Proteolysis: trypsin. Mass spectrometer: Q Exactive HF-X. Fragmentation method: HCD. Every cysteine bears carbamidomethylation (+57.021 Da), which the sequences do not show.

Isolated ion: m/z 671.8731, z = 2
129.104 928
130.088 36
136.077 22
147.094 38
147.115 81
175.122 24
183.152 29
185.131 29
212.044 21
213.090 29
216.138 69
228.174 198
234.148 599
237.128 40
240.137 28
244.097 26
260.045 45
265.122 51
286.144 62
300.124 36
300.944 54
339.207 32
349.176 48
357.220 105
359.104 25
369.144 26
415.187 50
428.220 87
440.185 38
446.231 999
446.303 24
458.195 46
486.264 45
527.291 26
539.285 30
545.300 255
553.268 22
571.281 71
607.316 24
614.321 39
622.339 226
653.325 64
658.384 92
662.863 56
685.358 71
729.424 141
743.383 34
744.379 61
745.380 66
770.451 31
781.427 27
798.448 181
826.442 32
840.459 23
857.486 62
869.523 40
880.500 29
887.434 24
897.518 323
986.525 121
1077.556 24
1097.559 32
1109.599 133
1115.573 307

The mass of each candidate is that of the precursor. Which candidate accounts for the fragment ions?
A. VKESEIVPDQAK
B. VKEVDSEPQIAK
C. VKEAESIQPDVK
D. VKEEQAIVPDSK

Option: D; peptide: VKEEQAIVPDSK. b and y ions matched to peaks: 6 for A, 6 for B, 6 for C and 18 for D.

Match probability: 99%
Ion assignments:
129.104  y_1-H2O
130.088  y_1-NH3
147.115  y_1
185.131  internal-AI
213.090  internal-PD
216.138  y_2-H2O
228.174  b_2
234.148  y_2
300.124  internal-PDS
339.207  b_3-H2O
349.176  y_3
357.220  b_3
428.220  y_4-H2O
446.231  y_4
458.195  internal-EEQA
486.264  b_4
527.291  y_5-H2O
545.300  y_5
614.321  b_5
622.339  y_11++
658.384  y_6
662.863  parent-H2O++
685.358  b_6
729.424  y_7
770.451  a_7
781.427  b_7-NH3
798.448  b_7
840.459  y_8-NH3
857.486  y_8
869.523  a_8
897.518  b_8
986.525  y_9
1097.559  y_10-H2O
1109.599  b_10
1115.573  y_10